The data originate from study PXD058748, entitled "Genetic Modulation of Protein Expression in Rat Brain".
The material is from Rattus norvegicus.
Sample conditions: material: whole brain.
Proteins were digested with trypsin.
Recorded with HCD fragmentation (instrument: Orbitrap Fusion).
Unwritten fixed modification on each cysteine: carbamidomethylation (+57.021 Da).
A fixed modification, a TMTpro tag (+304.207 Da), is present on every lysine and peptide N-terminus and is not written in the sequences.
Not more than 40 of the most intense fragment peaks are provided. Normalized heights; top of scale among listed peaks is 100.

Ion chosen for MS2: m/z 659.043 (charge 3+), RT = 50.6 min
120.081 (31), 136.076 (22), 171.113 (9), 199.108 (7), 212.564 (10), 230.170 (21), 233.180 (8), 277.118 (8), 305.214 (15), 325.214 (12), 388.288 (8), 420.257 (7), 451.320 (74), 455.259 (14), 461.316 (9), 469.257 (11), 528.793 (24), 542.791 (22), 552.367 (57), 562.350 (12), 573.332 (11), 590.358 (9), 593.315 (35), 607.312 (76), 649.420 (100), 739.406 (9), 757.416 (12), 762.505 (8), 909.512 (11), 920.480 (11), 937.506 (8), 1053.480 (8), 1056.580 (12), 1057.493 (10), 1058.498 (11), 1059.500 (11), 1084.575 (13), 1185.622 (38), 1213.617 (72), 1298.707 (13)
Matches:
#1 REPSYFEIPTK | very strong, 99%
Monoisotopic mass: 1974.1072 Da
Intensity explained: 77%
Bonds covered: 8 of 10
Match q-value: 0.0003
Precursor neutral mass: 1974.107 Da
Labelled peaks:
  451.320 y1
  552.367 y2
  649.420 y3
  325.214 y3 2+
  762.505 y4
  461.316 b1
  590.358 b2
  937.506 b5
  469.257 b5 2+
  1084.575 b6
  542.791 b6 2+
  1213.617 b7
  607.312 b7 2+
  573.332 b2-NH3
  757.416 b4-NH3
  920.480 b5-NH3
  909.512 a5
  1056.580 a6
  1185.622 a7
  171.113 PT-CO internal
  199.108 PT internal
  277.118 FE internal
  120.081 immonium F
  136.076 immonium Y
  305.214 whole tag